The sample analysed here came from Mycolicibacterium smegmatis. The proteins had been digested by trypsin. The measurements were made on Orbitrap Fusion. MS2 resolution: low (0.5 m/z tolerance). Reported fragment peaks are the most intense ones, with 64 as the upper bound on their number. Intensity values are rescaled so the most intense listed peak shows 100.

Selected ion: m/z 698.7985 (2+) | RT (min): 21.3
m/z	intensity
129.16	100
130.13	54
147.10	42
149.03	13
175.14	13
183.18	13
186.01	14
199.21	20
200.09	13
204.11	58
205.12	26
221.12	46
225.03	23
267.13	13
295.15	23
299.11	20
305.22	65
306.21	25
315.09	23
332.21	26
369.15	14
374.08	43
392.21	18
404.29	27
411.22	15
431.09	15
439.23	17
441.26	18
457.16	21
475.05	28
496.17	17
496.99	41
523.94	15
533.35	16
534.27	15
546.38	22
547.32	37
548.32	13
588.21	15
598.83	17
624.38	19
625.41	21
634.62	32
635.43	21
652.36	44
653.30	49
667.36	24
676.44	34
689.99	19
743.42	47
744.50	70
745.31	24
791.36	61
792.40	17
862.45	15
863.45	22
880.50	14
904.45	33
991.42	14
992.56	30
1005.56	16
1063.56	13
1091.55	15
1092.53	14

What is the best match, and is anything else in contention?
EDM[Oxidation]TLDESQNAK
Certainty: 0.99

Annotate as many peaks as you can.
147.10 [y1], 332.21 [y3], 547.32 [y5], 676.44 [y6], 791.36 [y7], 904.45 [y8], 1005.56 [y9], 634.62 [y11^2], 392.21 [b3], 129.16 [y1-H2O], 374.08 [b3-H2O], 588.21 [b5-H2O], 689.99 [p-H2O^2], 548.32 [y5 M+1], 792.40 [y7 M+1]